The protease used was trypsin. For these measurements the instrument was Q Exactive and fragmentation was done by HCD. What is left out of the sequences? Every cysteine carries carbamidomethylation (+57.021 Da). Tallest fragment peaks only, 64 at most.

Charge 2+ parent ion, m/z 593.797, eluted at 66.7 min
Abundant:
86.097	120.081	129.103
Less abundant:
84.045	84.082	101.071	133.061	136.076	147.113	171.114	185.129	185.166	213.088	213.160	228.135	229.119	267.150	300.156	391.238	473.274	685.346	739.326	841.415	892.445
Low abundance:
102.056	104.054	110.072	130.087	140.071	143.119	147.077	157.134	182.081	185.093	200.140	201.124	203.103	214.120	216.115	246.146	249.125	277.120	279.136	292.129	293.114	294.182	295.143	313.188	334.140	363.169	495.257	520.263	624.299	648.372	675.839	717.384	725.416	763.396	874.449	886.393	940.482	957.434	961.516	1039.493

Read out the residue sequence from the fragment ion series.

Precursor record: m/z 593.797 | charge 2+ | neutral mass 1185.579 Da.

For the y series, read from the C-terminus and start from water plus a proton (19.018):
y1 147.113: +128.095 = K
y2 294.182: +147.069 = F
y3 391.238: +97.056 = P
y5 648.372: +257.134 = a gap consistent with A + W, or E + K, or R + T
y6 763.396: +115.024 = D
y7 892.445: +129.049 = E
Gap from the last y ion to MH+: 294.14 = tentatively F + F

Reading, N- to C-terminus: <gap 294.14>ED<gap 257.134>PFK (unresolved stretches are given as masses).

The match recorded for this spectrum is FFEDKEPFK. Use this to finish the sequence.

FF accounts for the 294.14 gap (calc. 294.137).
KE accounts for the 257.134 gap (calc. 257.138).
The peptide's calculated mass is 1185.571 Da.

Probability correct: 0.99
Assigned peaks: 84.045 (immonium E-H2O) | 84.082 (immonium K-NH3) | 102.056 (immonium E) | 120.081 (immonium F) | 129.103 (y1-H2O) | 130.087 (y1-NH3) | 147.113 (y1) | 267.150 (a2) | 294.182 (y2) | 295.143 (b2) | 391.238 (y3) | 520.263 (y8 2+) | 648.372 (y5) | 763.396 (y6) | 892.445 (y7) | 1039.493 (y8)